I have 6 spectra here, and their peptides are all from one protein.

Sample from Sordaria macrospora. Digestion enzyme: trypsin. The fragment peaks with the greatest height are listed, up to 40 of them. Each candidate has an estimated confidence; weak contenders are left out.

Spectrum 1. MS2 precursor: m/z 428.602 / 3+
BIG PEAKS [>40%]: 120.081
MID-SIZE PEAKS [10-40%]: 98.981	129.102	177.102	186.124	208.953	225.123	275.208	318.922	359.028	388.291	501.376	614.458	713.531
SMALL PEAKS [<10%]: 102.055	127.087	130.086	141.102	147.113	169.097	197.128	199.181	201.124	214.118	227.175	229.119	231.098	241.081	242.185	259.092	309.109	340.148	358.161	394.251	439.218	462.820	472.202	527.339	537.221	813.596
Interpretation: NVEEVVLLLKK
Probability correct: 99%
Other possibilities: none
Fragment matches: immonium E at 102.06, y1-H2O at 129.10, y1-NH3 at 130.09, y1 at 147.11, a2 at 186.12, b2 at 214.12, y2 at 275.21, int VEE-H2O at 340.15, int VEE at 358.16, y3 at 388.29, b4 at 472.20, y4 at 501.38, y5 at 614.46, y6 at 713.53

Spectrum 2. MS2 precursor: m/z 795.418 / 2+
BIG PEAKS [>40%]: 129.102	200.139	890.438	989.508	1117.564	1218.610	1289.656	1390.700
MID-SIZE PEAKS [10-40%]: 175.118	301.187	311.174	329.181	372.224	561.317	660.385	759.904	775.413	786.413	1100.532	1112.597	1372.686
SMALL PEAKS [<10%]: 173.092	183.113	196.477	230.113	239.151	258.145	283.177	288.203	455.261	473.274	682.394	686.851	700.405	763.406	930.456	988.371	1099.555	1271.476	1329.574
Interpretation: AKTATQVDDVC[+57.0215]LIR
Probability correct: 99%
Other possibilities: none
Fragment matches: int TA at 173.09, y1 at 175.12, b2-NH3 at 183.11, b2 at 200.14, int TQ at 230.11, b3-H2O at 283.18, y2 at 288.20, b3 at 301.19, int TQV-H2O at 311.17, int TQV at 329.18, b4 at 372.22, b5-H2O at 455.26, b5 at 473.27, y4 at 561.32, y5 at 660.39, b7-H2O at 682.39, y12-H2O^2+ at 686.85, b7 at 700.41, y13^2+ at 759.90, y6 at 775.41, parent-H2O^2+ at 786.41, y7 at 890.44, b9 at 930.46, y8 at 989.51, y9-H2O at 1099.56, y9-NH3 at 1100.53, y9 at 1117.56, y10 at 1218.61, y11 at 1289.66, y12-H2O at 1372.69, y12 at 1390.70

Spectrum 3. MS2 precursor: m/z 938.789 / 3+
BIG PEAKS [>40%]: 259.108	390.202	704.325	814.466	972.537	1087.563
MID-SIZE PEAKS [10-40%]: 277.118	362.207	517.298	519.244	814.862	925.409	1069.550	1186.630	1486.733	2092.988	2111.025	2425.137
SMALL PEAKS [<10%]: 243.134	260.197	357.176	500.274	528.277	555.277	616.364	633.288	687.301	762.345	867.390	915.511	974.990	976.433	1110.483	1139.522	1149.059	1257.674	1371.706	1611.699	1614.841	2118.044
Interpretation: [+42.0106]-SFLENAYSM[+15.9949]VKDNAVDGTPTVQELK
Probability correct: 99%
Other possibilities: none
Fragment matches: int LE at 243.13, b2-H2O at 259.11, y2 at 260.20, b2 at 277.12, int LEN at 357.18, a3 at 362.21, b3 at 390.20, y4-NH3 at 500.27, y4 at 517.30, b4 at 519.24, int PTVQE at 555.28, y5 at 616.36, b5 at 633.29, b6-NH3 at 687.30, b6 at 704.33, y7 at 814.47, b14^2+ at 814.86, b7 at 867.39, y8 at 915.51, y9 at 972.54, y10-H2O at 1069.55, y10 at 1087.56, y11 at 1186.63, y12 at 1257.67, y13 at 1371.71, y14 at 1486.73, b14-NH3 at 1611.70, y15 at 1614.84, y19 at 2111.03, y22 at 2425.14

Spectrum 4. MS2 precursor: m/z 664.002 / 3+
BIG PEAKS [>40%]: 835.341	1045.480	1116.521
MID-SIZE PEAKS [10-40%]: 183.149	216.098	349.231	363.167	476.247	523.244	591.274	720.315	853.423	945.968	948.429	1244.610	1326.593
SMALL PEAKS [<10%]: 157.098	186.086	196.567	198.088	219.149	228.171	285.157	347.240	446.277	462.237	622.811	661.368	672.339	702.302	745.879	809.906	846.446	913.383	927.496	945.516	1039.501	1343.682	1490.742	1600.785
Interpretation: VGQSQFVKAPIDEDSVDR
Probability correct: 99%
Other possibilities: none
Fragment matches: b2 at 157.10, int GQ at 186.09, int QS-H2O at 198.09, int QS at 216.10, int VK at 228.17, b3 at 285.16, int SQF at 363.17, int FVKA at 446.28, int SQFV at 462.24, y4 at 476.25, y9^2+ at 523.24, y5 at 591.27, y11^2+ at 622.81, y12^2+ at 672.34, y6-H2O at 702.30, y6 at 720.32, y13^2+ at 745.88, y14^2+ at 809.91, y7 at 835.34, y15^2+ at 853.42, b9-H2O at 927.50, b9 at 945.52, y17^2+ at 945.97, y8 at 948.43, y9 at 1045.48, y10 at 1116.52, y11 at 1244.61, y12 at 1343.68, y13 at 1490.74, y14-H2O at 1600.79

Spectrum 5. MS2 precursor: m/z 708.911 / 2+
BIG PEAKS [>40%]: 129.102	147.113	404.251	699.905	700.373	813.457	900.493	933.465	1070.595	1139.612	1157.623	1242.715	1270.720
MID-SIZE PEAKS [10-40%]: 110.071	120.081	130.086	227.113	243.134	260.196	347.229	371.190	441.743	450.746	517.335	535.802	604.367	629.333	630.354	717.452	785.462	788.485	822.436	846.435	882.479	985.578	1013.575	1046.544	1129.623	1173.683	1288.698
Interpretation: SRSQGLALSLGSLK
Probability correct: 99%
Other possibilities: none
Fragment matches: y1-H2O at 129.10, y1-NH3 at 130.09, y1 at 147.11, b2-NH3 at 227.11, y2 at 260.20, y3 at 347.23, y4 at 404.25, b9-H2O^2+ at 441.74, b9^2+ at 450.75, y5 at 517.34, b11^2+ at 535.80, y6 at 604.37, b6 at 629.33, parent-H2O^2+ at 699.91, b7 at 700.37, y7 at 717.45, a8 at 785.46, y8 at 788.49, b8 at 813.46, b9-H2O at 882.48, b9 at 900.49, a10 at 985.58, b10 at 1013.58, b11 at 1070.60, b12-H2O at 1139.61, b12 at 1157.62, y12 at 1173.68, a13 at 1242.72, b13 at 1270.72

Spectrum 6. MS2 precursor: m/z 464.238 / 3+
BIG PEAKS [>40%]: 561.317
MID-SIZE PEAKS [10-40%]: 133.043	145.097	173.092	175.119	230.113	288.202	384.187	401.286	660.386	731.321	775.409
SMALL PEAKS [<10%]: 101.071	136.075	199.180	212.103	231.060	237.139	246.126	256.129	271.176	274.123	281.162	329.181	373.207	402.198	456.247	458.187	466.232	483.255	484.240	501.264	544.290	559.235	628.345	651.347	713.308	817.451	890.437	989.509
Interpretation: TATQVDDVC[+57.0215]LIR
Probability correct: 99%
Other possibilities: none
Fragment matches: immonium Q at 101.07, immonium C(cam) at 133.04, a2 at 145.10, b2 at 173.09, y1 at 175.12, int TQ-H2O at 212.10, int TQ at 230.11, int DD at 231.06, int C[+57.0215]L-CO at 246.13, b3-H2O at 256.13, y2-NH3 at 271.18, int C[+57.0215]L at 274.12, y4^2+ at 281.16, y2 at 288.20, int TQV at 329.18, b4-H2O at 384.19, y3 at 401.29, b4 at 402.20, int QVDD at 458.19, b5-H2O at 483.26, b5-NH3 at 484.24, b5 at 501.26, y4-NH3 at 544.29, y4 at 561.32, y5 at 660.39, b7-H2O at 713.31, b7 at 731.32, y6 at 775.41, y7 at 890.44, y8 at 989.51

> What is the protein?
Coatomer subunit beta (SMACR_07343, A0A8S8ZH61).

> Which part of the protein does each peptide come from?
SFLENAYSMVKDNAVDGTPTVQELK (2-26), NVEEVVLLLKK (349-359), VGQSQFVKAPIDEDSVDR (606-623), AKTATQVDDVCLIR (672-685), TATQVDDVCLIR (674-685), SRSQGLALSLGSLK (935-948).

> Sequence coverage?
covered=82; length=957 residues; coverage=9%